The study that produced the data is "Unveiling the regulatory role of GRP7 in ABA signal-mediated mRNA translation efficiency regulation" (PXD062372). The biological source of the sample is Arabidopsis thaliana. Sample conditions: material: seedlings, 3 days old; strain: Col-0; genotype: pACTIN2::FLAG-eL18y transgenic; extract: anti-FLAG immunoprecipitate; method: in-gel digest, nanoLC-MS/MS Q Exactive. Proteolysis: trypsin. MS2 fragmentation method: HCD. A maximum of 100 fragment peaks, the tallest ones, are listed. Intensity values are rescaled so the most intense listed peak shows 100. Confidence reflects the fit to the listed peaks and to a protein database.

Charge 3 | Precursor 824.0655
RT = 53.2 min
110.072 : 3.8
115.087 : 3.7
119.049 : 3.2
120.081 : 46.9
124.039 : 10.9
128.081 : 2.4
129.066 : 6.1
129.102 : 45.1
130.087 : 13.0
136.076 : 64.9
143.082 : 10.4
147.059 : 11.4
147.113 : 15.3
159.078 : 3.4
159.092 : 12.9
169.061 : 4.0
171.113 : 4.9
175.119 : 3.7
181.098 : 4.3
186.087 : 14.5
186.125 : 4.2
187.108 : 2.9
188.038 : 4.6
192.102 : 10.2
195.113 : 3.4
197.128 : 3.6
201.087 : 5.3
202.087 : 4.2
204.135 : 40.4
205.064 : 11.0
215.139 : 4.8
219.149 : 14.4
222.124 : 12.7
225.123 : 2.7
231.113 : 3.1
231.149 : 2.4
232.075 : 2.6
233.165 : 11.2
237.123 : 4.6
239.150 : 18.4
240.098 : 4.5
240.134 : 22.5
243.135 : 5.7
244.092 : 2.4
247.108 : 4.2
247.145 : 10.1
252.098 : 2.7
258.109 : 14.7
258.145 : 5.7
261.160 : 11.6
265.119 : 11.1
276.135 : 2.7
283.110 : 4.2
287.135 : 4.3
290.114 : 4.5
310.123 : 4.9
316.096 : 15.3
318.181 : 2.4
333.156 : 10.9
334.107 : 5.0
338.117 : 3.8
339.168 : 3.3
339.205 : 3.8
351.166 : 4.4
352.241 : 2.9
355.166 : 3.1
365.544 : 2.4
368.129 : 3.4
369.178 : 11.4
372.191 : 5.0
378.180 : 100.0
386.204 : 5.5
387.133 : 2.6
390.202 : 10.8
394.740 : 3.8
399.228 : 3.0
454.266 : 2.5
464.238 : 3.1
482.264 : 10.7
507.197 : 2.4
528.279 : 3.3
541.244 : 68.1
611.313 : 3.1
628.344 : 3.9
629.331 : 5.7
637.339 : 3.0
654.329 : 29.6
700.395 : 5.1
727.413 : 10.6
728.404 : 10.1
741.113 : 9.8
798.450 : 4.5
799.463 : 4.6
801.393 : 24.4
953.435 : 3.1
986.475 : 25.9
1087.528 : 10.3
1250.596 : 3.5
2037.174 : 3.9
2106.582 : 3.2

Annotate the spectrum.
147.113 -> y1 +K, 204.135 -> y2 +G, 378.180 -> y3 +C[+71.0371], 541.244 -> y4 +Y, 654.329 -> y5 +L, 801.393 -> y6 +F, 986.475 -> y8 +GQ, 1087.528 -> y9 +T, 1250.596 -> y10 +Y, 386.204 -> b3 +QKE, 129.102 -> y1-H2O, 130.087 -> y1-NH3, 186.125 -> y2-H2O, 187.108 -> y2-NH3, 239.150 -> b2-H2O, 240.134 -> b2-NH3, 120.081 -> b2-H2O 2+, 369.178 -> b3-NH3, 482.264 -> b4-NH3, 628.344 -> b5-H2O, 629.331 -> b5-NH3, 727.413 -> b6-H2O, 728.404 -> b6-NH3, 798.450 -> b7-H2O, 528.279 -> b10-H2O 2+, 115.087 -> AA-CO internal, 143.082 -> AA internal, 159.078 -> TG internal, 171.113 -> VA internal, 186.087 -> GQ internal, 201.087 -> AE internal, 205.064 -> GM[+15.9949] internal, 215.139 -> EL-CO internal, 219.149 -> FV-CO internal, 225.123 -> EL-H2O internal, 232.075 -> C[+71.0371]G internal, 233.165 -> LF-CO internal, 237.123 -> YT-CO internal, 240.098 -> AEG-H2O internal, 243.135 -> EL internal, 247.108 -> YT-H2O internal, 247.145 -> FV internal, 258.109 -> AEG internal, 258.145 -> KE internal, 261.160 -> LF internal, 265.119 -> YT internal, 276.135 -> QF internal, 287.135 -> TGQ internal, 310.123 -> YC[+71.0371]-CO internal, 316.096 -> EGM[+15.9949]-H2O internal, 318.181 -> FVA internal, 333.156 -> GQF internal, 334.107 -> EGM[+15.9949] internal, 338.117 -> YC[+71.0371] internal, 368.129 -> GM[+15.9949]Y internal, 372.191 -> ELF-H2O internal, 390.202 -> ELF internal, 136.076 -> immonium Y

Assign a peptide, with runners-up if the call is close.
QKELFVAAEGM[+15.9949]YTGQFLYC[+71.0371]GK, 90%

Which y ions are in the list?
y1, y2, y3, y4, y5, y6, y8, y9 and y10.